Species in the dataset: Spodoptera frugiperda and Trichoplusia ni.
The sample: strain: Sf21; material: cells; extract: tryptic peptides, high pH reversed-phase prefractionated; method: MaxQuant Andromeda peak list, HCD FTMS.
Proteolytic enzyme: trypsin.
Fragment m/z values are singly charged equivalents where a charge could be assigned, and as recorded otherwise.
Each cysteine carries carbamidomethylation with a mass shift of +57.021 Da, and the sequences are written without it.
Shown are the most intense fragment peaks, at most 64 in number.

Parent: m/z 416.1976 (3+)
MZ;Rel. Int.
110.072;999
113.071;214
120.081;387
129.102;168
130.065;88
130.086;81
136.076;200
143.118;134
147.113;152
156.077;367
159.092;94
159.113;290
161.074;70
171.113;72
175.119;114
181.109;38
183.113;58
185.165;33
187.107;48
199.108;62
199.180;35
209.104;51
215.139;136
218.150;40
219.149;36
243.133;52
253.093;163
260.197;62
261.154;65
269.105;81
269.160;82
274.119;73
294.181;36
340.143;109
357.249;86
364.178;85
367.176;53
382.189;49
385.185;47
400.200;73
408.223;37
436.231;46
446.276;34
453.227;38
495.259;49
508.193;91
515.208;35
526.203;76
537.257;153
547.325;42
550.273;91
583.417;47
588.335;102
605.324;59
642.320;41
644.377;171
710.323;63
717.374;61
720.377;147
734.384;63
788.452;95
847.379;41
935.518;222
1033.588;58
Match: HDWSLAHMIH
Reliability: 0.99
Not ruled out: none close
Molecular formula: C56H79N17O14S; Error: -0.3 ppm; Cleavage: one end was not made by the enzyme; Residues whose order the peaks leave open: H1-D2, W3-S4, L5-A6
Ions assigned: [(156.08, "y1"), (269.16, "y2"), (400.20, "y3"), (537.26, "y4"), (253.09, "b2"), (526.20, "b4"), (710.32, "b6"), (847.38, "b7"), (382.19, "y3-H2O"), (508.19, "b4-H2O"), (340.14, "int(AHM)"), (453.23, "int(LAHM)"), (110.07, "imm. H"), (159.09, "imm. W")]